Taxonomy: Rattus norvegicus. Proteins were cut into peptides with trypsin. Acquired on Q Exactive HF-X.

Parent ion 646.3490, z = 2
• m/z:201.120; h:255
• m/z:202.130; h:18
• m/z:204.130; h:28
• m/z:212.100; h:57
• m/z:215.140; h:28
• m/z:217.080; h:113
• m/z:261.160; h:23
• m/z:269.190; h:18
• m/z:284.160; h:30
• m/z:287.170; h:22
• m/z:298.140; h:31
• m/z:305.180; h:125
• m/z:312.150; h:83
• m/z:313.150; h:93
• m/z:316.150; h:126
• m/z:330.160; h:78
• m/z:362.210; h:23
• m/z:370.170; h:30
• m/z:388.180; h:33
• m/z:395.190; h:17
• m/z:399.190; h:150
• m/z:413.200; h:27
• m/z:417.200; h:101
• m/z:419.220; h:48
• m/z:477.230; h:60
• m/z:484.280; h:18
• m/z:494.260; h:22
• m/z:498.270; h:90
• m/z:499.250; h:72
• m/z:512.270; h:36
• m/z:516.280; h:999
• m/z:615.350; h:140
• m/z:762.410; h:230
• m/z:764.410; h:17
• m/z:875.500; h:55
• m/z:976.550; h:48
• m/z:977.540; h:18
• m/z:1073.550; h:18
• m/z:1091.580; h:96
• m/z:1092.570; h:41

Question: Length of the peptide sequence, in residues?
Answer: A total of 12 residues.

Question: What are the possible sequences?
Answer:
* TVDTIFVPNTGK (confidence 0.99)

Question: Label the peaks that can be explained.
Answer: 305.180 -> y3, 419.220 -> y4, 516.280 -> y5, 615.350 -> y6, 762.410 -> y7, 875.500 -> y8, 976.550 -> y9, 1091.580 -> y10, 201.120 -> b2, 316.150 -> b3, 417.200 -> b4, 287.170 -> y3-H2O, 498.270 -> y5-H2O, 499.250 -> y5-NH3, 1073.550 -> y10-H2O, 298.140 -> b3-H2O, 399.190 -> b4-H2O, 512.270 -> b5-H2O, 215.140 -> int(TI), 217.080 -> int(DT), 261.160 -> int(IF), 313.150 -> int(PNT), 362.210 -> int(TIF), 370.170 -> int(PNTG)

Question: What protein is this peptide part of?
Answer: Non-selective voltage-gated ion channel VDAC3 (Vdac3, Q9R1Z0), residues 98 to 109.

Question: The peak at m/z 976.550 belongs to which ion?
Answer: For m/z 976.550, the assignment is y9: the last 9 residues (TIFVPNTGK), charge 1+.

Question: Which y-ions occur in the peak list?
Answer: y3, y4, y5, y6, y7, y8, y9 and y10.